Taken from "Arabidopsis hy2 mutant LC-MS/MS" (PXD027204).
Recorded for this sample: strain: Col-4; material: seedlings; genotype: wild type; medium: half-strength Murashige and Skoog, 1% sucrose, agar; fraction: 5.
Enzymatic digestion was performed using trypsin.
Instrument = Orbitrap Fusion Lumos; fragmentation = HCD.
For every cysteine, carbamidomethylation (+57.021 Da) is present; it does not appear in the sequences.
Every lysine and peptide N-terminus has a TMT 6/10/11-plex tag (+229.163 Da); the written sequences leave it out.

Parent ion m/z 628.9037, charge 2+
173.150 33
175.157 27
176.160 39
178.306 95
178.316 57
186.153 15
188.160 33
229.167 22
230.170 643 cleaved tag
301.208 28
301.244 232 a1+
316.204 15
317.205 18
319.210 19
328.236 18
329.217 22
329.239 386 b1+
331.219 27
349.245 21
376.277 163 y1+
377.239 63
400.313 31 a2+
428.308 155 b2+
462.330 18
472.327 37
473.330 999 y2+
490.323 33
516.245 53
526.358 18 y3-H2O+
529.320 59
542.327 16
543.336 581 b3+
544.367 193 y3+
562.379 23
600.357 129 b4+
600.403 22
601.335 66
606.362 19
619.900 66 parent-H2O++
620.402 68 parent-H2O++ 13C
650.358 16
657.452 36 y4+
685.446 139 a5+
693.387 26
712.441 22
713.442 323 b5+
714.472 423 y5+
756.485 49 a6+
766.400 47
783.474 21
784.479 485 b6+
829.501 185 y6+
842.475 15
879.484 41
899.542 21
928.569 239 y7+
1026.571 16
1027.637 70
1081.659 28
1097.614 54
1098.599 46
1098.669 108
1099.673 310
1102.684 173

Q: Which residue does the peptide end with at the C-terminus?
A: Lysine, symbol K.

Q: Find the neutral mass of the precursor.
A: The value is 1255.793 Da, the product of (m/z − 1.00728) and 2.

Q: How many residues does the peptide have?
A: Residues: 8.

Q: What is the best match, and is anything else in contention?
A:
* VVDGLAPK	confident

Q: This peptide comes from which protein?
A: Succinate--CoA ligase [ADP-forming] subunit beta, mitochondrial (At2g20420, O82662), residues 197 to 204 (shared; other genes: 2).